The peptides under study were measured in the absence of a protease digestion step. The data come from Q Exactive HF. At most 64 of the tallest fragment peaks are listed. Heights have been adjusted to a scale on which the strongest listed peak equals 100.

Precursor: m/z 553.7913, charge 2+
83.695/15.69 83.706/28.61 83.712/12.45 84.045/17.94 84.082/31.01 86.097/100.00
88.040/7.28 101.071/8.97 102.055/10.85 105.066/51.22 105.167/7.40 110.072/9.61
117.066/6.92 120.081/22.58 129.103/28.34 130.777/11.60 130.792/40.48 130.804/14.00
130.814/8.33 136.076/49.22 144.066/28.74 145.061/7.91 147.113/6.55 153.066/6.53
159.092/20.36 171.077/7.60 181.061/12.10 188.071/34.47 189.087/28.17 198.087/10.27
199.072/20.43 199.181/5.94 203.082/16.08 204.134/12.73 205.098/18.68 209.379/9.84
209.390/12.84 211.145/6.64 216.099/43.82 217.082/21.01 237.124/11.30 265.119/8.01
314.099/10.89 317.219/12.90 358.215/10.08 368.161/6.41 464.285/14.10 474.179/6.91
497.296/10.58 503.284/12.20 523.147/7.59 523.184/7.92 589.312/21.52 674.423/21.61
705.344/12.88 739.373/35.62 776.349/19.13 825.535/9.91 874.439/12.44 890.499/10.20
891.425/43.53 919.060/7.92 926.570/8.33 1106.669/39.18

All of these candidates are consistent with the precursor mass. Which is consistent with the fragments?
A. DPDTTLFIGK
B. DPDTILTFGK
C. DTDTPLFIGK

DTDTPLFIGK, candidate C. Count the b and y ions that match: 4 for A, 2 for B and 7 for C.

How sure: 0.99
Annotation:
- immonium K-17, 84.082
- immonium L/I, 86.097
- a1, 88.040
- immonium F, 120.081
- y1-18, 129.103
- y1, 147.113
- a2, 189.087
- b2-18, 199.072
- y2, 204.134
- b2, 217.082
- b3-18, 314.099
- y3, 317.219
- internal PLF, 358.215
- y4, 464.285
- y6, 674.423
- y8, 890.499